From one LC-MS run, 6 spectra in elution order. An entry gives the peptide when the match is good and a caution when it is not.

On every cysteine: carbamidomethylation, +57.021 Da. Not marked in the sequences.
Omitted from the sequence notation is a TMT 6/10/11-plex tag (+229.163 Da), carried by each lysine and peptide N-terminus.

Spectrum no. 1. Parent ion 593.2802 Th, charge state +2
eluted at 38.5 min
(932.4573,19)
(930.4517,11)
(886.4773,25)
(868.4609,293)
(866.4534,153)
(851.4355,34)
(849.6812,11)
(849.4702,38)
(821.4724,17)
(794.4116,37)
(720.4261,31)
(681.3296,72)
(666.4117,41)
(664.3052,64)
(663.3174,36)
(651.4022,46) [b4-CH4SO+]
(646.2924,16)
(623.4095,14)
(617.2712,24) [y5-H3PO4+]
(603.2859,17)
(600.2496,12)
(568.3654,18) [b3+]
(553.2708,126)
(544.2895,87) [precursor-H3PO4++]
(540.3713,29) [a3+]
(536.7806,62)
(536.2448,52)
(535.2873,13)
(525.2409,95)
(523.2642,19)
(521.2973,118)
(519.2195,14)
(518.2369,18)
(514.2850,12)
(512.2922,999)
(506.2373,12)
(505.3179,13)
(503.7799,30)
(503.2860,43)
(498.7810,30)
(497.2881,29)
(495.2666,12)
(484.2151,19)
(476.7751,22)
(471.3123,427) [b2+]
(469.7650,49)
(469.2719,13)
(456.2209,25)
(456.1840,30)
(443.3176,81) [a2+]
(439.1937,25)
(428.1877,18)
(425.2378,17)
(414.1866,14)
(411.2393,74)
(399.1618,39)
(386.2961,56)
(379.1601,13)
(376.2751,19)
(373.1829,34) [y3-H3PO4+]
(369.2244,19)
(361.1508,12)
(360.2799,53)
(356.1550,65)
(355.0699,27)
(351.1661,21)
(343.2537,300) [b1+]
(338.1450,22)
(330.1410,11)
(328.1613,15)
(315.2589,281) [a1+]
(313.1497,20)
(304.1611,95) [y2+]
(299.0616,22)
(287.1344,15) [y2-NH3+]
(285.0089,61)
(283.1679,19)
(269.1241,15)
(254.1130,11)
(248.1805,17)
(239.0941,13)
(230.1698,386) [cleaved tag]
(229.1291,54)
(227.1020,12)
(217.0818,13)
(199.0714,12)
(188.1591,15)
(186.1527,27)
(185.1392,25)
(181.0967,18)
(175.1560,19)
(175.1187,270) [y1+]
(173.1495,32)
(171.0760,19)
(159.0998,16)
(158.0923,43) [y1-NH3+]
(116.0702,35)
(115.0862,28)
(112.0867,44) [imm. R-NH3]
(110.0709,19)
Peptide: IQPM(+15.99)S(+79.97)ER
Confidence: 99%
Other candidates: -
Error: -0.4 ppm
Backbone bonds with an ion: 5 of 6
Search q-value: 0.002

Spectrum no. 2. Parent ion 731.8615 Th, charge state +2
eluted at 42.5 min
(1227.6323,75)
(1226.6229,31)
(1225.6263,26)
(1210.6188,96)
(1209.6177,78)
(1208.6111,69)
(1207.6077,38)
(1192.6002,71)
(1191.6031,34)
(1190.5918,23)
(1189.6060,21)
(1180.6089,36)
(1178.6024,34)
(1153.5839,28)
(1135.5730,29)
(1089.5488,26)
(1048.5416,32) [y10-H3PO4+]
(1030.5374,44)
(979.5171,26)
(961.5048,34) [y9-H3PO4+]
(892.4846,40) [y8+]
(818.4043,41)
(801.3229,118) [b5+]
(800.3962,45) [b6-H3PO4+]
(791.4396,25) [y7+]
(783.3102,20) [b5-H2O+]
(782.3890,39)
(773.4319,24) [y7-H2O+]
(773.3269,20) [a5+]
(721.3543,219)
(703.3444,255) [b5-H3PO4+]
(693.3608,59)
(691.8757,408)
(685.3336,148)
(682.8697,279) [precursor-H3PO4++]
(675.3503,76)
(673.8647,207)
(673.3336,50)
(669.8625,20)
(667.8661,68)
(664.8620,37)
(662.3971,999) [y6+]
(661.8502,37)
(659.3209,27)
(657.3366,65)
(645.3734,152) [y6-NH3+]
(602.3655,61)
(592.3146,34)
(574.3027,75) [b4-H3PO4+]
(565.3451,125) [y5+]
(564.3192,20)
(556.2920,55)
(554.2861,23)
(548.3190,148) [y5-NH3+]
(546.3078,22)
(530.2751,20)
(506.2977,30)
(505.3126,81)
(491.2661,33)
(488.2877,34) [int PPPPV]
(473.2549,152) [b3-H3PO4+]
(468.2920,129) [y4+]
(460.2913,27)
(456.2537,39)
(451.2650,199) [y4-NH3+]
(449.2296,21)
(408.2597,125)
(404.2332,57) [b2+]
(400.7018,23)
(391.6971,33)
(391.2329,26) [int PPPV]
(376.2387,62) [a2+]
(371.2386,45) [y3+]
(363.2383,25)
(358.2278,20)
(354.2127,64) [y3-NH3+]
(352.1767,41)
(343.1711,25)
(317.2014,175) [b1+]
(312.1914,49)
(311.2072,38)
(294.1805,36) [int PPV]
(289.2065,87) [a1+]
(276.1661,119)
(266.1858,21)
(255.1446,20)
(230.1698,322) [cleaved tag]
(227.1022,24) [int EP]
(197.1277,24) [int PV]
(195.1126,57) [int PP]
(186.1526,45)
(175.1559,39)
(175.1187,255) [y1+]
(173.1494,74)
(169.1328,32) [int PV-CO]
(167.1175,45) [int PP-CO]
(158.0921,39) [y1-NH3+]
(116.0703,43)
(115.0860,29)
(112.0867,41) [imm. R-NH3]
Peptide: SSS(+79.97)TEPPPPVR
Confidence: 75%
Other candidates: SSST(+79.97)EPPPPVR, 15%; SS(+79.97)STEPPPPVR, 5%
The doubt is over which residue is modified.

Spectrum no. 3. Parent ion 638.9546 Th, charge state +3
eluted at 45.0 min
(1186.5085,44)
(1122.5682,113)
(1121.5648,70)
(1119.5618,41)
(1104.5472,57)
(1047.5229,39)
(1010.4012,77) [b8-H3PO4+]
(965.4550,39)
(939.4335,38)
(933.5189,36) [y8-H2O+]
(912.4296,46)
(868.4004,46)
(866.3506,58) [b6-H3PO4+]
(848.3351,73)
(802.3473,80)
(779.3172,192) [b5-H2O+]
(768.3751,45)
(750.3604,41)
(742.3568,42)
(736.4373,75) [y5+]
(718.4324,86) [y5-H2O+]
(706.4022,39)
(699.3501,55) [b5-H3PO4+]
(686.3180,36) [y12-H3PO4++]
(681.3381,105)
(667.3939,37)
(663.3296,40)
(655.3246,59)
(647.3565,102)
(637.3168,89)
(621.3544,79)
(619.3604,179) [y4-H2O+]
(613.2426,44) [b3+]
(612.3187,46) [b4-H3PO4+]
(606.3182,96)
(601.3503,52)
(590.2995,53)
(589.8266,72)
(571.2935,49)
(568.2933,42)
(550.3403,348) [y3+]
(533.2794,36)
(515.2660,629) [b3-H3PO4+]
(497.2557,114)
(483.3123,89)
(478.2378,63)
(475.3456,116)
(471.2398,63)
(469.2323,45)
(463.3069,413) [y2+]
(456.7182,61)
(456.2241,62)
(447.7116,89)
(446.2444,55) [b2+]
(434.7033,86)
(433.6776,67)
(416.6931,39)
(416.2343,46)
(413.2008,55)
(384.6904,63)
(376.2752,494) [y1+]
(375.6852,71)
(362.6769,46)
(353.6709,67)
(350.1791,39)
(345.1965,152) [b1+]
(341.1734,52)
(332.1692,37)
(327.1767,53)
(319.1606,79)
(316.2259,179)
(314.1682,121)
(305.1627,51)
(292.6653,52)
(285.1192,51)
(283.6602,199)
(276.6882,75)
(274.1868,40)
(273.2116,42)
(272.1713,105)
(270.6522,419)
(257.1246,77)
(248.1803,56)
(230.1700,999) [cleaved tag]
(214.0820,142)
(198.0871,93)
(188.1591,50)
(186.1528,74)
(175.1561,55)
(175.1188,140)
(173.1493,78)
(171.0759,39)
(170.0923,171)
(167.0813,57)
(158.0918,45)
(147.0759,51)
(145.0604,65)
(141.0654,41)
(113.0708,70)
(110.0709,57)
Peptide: DTS(+79.97)PSS(+79.97)GSAVSSSK
Confidence: 55%
Other candidates: DTS(+79.97)PSSGS(+79.97)AVSSSK, 20%; DTS(+79.97)PSSGSAVS(+79.97)SSK, 15%; DTS(+79.97)PS(+79.97)SGSAVSSSK, 10%
The doubt is over which residue is modified.

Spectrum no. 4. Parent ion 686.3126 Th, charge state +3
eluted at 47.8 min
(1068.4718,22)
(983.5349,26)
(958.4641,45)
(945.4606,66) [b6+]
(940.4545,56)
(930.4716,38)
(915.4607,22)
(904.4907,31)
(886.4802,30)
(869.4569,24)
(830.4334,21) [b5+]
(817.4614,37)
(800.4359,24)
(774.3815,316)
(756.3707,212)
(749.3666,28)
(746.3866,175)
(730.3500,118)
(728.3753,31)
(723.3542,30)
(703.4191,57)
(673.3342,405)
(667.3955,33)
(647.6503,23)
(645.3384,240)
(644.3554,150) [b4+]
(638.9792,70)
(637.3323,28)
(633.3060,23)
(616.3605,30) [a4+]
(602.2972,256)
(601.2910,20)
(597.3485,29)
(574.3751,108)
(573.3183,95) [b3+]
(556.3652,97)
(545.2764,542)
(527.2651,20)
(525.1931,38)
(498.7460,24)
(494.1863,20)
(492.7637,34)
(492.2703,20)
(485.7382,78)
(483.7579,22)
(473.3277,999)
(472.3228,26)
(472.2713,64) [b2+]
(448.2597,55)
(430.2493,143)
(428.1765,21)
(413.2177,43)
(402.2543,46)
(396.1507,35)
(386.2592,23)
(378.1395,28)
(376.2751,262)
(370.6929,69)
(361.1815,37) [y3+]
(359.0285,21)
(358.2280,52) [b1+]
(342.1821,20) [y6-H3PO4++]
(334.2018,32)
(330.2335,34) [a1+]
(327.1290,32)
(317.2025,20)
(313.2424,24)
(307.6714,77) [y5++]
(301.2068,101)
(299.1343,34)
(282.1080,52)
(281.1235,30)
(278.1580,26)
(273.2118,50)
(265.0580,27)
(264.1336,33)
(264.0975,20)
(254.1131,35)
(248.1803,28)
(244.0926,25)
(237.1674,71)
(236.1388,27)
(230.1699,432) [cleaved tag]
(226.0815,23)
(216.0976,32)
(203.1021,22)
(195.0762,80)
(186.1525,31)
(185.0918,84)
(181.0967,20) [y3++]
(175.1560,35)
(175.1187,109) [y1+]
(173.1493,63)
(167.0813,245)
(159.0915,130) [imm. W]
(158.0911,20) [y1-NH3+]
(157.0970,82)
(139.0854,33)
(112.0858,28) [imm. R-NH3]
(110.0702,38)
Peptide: QNTAWDTETS(+79.97)PRGER
Confidence: 85%
Other candidates: -
Error: -2.6 ppm
Backbone bonds with an ion: 9 of 14

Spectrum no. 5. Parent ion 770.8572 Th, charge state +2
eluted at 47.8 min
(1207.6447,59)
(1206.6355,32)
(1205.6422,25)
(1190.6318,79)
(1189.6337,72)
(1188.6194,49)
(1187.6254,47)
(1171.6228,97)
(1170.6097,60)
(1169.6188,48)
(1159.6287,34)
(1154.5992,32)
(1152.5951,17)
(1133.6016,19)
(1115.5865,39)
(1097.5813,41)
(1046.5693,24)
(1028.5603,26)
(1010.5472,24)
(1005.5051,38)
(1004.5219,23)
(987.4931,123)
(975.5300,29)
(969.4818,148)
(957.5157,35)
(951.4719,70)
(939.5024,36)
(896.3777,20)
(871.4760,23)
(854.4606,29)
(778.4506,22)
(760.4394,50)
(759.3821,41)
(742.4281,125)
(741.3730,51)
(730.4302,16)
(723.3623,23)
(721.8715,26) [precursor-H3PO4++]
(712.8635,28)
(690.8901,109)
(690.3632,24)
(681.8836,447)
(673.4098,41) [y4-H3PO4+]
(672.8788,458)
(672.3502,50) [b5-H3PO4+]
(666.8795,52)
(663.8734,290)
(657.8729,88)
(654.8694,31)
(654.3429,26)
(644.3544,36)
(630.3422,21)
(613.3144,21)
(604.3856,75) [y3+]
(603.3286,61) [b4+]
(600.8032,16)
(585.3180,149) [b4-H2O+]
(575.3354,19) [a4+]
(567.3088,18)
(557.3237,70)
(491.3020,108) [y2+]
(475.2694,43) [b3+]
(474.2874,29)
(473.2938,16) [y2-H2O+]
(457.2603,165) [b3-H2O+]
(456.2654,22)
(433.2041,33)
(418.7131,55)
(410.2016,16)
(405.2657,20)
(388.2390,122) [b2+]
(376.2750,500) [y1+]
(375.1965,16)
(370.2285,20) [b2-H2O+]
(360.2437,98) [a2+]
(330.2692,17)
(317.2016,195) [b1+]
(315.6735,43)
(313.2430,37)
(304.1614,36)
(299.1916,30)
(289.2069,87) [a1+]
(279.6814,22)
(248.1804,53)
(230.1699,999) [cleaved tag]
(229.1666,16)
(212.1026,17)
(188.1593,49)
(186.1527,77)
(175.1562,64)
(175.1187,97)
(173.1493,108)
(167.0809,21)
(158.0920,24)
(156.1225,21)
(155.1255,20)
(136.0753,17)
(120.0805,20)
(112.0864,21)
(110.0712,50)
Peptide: SASQS(+79.97)S(+79.97)LDK
Confidence: 85%
Other candidates: SAS(+79.97)QSS(+79.97)LDK, 15%
The doubt is over which residue is modified.
Error: +0.6 ppm
Backbone bonds with an ion: 7 of 8
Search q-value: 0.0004

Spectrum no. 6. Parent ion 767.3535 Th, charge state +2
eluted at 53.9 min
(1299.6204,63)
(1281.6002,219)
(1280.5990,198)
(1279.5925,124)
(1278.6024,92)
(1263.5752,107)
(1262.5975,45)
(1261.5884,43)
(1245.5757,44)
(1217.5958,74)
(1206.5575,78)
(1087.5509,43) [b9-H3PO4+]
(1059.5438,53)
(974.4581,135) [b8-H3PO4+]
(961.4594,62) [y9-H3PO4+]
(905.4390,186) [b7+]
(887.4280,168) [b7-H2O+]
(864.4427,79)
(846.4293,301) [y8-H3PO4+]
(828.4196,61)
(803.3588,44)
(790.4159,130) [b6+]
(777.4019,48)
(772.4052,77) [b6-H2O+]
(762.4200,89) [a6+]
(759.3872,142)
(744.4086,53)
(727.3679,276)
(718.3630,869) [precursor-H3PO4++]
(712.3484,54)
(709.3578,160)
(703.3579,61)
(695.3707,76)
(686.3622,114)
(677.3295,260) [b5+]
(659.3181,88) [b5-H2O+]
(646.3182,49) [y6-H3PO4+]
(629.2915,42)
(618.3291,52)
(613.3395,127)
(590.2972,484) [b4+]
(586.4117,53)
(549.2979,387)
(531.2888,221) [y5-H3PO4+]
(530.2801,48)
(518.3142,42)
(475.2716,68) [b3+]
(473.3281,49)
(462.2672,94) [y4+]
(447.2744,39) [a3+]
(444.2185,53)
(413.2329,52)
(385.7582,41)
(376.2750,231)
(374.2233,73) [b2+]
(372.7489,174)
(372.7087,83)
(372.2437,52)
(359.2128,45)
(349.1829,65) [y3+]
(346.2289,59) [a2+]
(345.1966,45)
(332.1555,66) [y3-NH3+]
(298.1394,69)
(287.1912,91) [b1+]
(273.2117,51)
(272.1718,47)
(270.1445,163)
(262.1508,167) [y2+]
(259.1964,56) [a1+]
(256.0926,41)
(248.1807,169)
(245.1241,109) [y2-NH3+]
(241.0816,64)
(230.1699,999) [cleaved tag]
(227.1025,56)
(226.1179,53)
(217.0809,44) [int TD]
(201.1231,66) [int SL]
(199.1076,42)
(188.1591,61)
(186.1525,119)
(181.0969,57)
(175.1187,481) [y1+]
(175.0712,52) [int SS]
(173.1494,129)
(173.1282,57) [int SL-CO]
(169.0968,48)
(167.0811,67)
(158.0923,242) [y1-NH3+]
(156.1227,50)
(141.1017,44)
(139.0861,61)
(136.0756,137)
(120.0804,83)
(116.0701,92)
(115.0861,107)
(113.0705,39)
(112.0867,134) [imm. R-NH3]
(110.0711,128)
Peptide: GSTDSLDS(+79.97)LSSR
Confidence: 98%
Other candidates: -
Error: +0.1 ppm
Backbone bonds with an ion: 11 of 11
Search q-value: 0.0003

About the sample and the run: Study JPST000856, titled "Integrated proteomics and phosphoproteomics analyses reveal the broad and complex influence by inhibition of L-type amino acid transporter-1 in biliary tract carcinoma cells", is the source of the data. The sample originates from Homo sapiens. Experimental condition: strain: KKU-055; material: biliary tract cancer cells; extract: IMAC phosphopeptide enrichment. Digestion: trypsin. Instrument = Q Exactive.